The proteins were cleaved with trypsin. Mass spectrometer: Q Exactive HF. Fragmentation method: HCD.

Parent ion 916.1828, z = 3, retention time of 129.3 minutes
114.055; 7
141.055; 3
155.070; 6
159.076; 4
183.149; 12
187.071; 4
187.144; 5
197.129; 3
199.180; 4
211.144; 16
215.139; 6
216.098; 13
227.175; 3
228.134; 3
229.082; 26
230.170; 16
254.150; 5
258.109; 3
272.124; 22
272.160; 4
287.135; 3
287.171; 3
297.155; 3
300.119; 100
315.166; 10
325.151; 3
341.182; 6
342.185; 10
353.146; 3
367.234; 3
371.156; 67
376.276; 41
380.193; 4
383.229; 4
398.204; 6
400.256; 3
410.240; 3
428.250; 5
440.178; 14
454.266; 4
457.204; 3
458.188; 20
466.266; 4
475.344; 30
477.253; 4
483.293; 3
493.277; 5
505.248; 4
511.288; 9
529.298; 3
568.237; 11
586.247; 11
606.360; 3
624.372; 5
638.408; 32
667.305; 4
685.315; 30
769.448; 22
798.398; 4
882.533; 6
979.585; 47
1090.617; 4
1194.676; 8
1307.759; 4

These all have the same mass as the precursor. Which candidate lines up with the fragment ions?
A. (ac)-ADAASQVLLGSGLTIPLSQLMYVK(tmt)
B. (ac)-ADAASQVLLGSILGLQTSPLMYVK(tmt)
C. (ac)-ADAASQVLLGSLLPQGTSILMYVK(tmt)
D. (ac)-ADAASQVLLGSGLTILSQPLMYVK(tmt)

Answer: D

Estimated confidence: 0.99
Fragment ions: y(1) (376.276) | y(2) (475.344) | y(3) (638.408) | y(4) (769.448) | y(5) (882.533) | y(6) (979.585) | y(8) (1194.676) | y(9) (1307.759) | b(1) (114.055) | b(2) (229.082) | b(3) (300.119) | b(4) (371.156) | b(5) (458.188) | b(6) (586.247) | b(7) (685.315) | b(8) (798.398) | y(7)-NH3 (1090.617) | b(4)-H2O (353.146) | b(5)-H2O (440.178) | b(6)-H2O (568.237) | b(7)-H2O (667.305) | a(3) (272.124) | internal-AS (159.076) | internal-PL-CO (183.149) | internal-DA (187.071) | internal-LT-CO (187.144) | internal-LT-H2O (197.129) | internal-LL-CO (199.180) | internal-PL (211.144) | internal-LT (215.139) | internal-SQ (216.098) | internal-LL (227.175) | internal-QV (228.134) | internal-GLT-H2O (254.150) | internal-DAA (258.109) | internal-GLT (272.160) | internal-ASQ (287.135) | internal-SQV-H2O (297.155) | internal-SQV (315.166) | internal-PLM (342.185) | internal-SQVL (428.250) | internal-PLMY (505.248) | tag ion (230.170)